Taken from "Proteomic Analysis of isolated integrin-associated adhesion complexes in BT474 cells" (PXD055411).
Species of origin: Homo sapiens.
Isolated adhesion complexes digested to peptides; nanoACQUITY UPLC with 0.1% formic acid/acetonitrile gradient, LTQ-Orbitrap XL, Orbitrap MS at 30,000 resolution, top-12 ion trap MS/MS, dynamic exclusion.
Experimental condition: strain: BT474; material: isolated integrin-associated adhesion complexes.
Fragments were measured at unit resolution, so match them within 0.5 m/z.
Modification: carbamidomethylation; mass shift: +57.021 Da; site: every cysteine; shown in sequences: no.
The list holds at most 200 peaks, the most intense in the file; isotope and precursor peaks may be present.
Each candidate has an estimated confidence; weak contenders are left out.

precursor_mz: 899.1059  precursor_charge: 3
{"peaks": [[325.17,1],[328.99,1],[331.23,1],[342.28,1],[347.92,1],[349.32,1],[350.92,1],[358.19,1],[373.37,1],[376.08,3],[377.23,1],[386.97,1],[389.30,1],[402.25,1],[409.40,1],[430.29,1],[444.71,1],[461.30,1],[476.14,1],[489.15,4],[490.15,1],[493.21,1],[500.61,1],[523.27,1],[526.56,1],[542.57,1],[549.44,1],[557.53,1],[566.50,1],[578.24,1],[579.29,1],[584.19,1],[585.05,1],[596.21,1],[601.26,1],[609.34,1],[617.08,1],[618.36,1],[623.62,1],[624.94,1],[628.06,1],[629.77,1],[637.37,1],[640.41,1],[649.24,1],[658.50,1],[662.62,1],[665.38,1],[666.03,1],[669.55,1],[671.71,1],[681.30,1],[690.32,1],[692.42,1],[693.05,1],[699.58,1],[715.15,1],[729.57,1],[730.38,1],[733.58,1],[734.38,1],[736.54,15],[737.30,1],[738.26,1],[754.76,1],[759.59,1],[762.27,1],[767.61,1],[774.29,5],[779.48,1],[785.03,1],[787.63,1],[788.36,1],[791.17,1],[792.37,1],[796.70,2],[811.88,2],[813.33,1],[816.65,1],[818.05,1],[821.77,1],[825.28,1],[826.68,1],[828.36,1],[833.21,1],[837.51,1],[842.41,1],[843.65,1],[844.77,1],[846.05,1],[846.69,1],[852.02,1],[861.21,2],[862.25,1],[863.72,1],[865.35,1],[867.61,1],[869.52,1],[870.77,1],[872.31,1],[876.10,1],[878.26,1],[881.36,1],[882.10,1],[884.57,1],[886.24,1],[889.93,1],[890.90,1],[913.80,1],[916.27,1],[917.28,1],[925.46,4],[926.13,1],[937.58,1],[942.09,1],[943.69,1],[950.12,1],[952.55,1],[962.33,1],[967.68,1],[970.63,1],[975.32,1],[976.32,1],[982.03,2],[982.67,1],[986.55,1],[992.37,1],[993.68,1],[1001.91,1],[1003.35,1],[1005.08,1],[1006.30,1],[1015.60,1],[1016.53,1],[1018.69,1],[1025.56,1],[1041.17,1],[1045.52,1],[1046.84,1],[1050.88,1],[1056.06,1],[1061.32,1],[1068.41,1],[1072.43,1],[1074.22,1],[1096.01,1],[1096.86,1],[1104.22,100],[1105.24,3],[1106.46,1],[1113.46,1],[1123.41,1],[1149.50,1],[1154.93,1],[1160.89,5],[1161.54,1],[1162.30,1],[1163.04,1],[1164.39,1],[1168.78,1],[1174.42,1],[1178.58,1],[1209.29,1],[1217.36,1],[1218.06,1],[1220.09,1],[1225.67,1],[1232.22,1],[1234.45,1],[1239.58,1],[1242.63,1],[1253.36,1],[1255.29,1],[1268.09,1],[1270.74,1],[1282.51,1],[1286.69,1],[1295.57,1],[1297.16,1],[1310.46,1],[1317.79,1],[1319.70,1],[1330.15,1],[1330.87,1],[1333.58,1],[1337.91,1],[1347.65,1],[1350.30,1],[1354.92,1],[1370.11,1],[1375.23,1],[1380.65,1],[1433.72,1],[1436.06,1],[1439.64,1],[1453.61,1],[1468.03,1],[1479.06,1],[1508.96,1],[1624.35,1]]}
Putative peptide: no reliable match
Neutral mass: 2694.296 Da